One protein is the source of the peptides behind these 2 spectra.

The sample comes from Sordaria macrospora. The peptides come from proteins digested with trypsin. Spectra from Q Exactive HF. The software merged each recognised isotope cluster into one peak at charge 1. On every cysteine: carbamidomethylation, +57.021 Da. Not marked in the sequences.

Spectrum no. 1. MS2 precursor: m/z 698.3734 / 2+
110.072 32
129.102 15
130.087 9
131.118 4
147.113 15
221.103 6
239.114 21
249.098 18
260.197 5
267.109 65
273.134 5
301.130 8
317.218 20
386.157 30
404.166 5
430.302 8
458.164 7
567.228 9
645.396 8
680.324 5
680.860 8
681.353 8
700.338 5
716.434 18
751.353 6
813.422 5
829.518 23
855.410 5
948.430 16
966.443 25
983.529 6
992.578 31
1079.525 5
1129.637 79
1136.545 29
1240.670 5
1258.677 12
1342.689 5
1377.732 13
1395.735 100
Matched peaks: y1 +K = 147.113, y2 +I = 260.197, y3 +G = 317.218, y4 +I = 430.302, y6 +SQ = 645.396, y7 +A = 716.434, y8 +L = 829.518, y9 +Y = 992.578, y10 +H = 1129.637, y11 +E = 1258.677, b2 +HE = 267.109, b3 +H = 404.166, b4 +Y = 567.228, b6 +LA = 751.353, b8 +SQ = 966.443, b9 +I = 1079.525, b10 +G = 1136.545, y1-18 = 129.102, y1-17 = 130.087, y11-18 = 1240.670, b2-18 = 249.098, b3-18 = 386.157, b8-18 = 948.430, a2 = 239.114, parent = 1395.735, HY-28 internal = 273.134, HY internal = 301.130, imm. H = 110.072
Putative IDs:
  HEHYLASQIGIK [very strong]

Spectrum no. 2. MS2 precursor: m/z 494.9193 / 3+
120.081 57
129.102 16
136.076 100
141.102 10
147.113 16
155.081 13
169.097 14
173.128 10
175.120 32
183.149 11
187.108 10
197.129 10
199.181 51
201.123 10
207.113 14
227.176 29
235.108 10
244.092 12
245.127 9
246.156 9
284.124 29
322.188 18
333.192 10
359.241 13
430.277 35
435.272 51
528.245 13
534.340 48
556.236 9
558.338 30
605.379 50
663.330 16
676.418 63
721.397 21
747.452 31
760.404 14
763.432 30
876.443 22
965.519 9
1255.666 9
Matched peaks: y1 +R = 175.120, y2 +A = 246.156, y3 +I = 359.241, y4 +A = 430.277, y5 +Q = 558.338, y6 +Y = 721.397, y8 +PF = 965.519, b2 +FS = 235.108, a2 = 207.113, PGE internal = 284.124, PGEPF internal = 528.245, imm. F = 120.081, imm. Y = 136.076
Putative IDs:
  FSPGEPFYQAIAR [very strong]

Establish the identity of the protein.
Sterol 24-C-methyltransferase (SMACR_01214, A0A8S8ZPV5).

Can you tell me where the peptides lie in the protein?
FSPGEPFYQAIAR (106-118), HEHYLASQIGIK (119-130).

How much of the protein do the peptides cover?
The peptides include 25 of the 382 residues of the protein (7%).